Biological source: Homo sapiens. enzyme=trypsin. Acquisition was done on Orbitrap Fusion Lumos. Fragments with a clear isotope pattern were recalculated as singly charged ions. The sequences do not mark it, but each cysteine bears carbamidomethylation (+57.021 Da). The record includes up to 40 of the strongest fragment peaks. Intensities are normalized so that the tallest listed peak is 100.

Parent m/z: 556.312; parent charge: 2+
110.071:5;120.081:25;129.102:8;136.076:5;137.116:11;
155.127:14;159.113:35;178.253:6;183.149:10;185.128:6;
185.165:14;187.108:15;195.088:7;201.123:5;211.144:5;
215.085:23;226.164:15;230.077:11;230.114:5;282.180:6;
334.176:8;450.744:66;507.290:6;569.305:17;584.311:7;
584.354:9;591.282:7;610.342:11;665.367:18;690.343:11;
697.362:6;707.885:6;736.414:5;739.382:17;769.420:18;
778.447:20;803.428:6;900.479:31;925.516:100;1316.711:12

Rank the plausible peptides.
  SVFLDQMK(+8.01)K(+8.01) (confidence 0.99)

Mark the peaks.
imm F 120.081, y1-18 137.116, y1 155.127, a2 159.113, b2 187.108, b3 334.176, y5 665.367, b6 690.343, y6 778.447, y7 925.516

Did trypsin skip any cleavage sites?
There are none.

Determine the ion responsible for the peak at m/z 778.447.
m/z 778.447 represents y6, namely the last 6 residues (LDQMKK), charge 1+.